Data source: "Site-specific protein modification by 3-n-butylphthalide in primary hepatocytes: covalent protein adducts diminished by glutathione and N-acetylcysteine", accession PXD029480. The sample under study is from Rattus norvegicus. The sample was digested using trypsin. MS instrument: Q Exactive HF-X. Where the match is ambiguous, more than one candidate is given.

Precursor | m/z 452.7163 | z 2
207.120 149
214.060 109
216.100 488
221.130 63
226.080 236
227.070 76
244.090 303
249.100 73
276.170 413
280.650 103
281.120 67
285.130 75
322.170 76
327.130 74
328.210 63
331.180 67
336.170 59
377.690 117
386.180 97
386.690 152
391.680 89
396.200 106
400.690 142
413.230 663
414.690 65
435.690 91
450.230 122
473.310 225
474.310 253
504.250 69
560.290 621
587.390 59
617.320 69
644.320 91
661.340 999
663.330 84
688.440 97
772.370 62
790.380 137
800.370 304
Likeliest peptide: NETFHTR - 99%
PTMs: none | Calculated monoisotopic mass: 903.4199 Da | Matched intensity: 66% | Neutral mass: 903.418 Da | Specificity: one end was not made by the enzyme | Order not shown by the fragments: T6-R7
Peak identities: {"a2": 216.100, "b2-H2O": 226.080, "b2-NH3": 227.070, "b2": 244.090, "y2": 276.170, "y4++": 280.650, "y5-H2O++": 322.170, "b3-H2O": 327.130, "y5++": 331.180, "internal TFH": 386.180, "y6-H2O++": 386.690, "y3-NH3": 396.200, "y3": 413.230, "y4": 560.290, "y5-NH3": 644.320, "y5": 661.340, "y6-H2O": 772.370, "y6": 790.380}